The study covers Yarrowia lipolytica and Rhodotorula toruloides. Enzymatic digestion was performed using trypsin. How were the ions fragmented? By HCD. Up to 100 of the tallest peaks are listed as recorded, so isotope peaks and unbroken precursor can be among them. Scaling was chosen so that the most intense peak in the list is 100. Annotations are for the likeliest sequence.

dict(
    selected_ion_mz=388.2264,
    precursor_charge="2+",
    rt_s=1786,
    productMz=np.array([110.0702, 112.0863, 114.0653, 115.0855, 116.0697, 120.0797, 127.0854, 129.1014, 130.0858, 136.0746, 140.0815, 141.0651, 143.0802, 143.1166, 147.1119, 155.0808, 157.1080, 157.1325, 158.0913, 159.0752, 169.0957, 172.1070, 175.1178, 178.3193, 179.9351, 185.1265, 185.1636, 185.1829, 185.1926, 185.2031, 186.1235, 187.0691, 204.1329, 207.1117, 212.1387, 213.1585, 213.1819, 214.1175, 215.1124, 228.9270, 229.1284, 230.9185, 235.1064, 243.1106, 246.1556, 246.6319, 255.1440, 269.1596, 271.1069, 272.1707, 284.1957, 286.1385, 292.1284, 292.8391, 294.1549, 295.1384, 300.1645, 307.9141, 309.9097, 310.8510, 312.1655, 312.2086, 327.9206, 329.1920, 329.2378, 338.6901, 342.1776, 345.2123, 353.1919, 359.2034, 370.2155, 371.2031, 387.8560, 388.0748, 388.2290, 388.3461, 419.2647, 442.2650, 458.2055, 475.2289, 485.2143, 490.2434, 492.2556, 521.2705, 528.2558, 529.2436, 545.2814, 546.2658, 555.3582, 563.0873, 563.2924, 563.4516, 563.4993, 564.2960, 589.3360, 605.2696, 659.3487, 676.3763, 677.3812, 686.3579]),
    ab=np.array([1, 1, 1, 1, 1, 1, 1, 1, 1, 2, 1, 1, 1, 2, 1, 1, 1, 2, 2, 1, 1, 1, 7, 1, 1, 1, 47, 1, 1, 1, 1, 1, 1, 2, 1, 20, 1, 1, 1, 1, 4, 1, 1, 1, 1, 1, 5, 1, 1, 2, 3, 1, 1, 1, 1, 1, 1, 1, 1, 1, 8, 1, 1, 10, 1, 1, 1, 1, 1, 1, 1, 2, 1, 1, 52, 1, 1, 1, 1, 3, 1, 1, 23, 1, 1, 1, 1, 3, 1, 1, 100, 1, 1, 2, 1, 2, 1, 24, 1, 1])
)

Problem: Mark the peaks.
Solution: {"175.1178": "y1", "272.1707": "y2", "329.1920": "y3", "492.2556": "y4", "246.6319": "y4++", "563.2924": "y5", "676.3763": "y6", "338.6901": "y6++", "213.1585": "b2", "284.1957": "b3", "157.1080": "y1-H2O", "158.0913": "y1-NH3", "255.1440": "y2-NH3", "312.1655": "y3-NH3", "475.2289": "y4-NH3", "546.2658": "y5-NH3", "659.3487": "y6-NH3", "185.1636": "a2", "127.0854": "internal GP-CO", "155.0808": "internal GP", "157.1325": "internal LA-CO", "185.1265": "internal LA", "207.1117": "internal AY-CO", "235.1064": "internal AY", "292.1284": "internal AYG", "112.0863": "Imm-R-NH3", "136.0746": "Imm-Y", "564.2960": "y5 isotope", "677.3812": "y6 isotope"}

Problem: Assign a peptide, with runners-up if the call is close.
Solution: VLAYGPR
Chance of being right: 99%

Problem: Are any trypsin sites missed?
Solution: No, none.

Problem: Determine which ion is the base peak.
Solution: The ion at m/z 563.2924 is y5, corresponding to the last 5 residues (AYGPR), charge 1+.

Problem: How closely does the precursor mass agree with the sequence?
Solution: The m/z should be 388.2267 in theory, so the error is -0.7 ppm.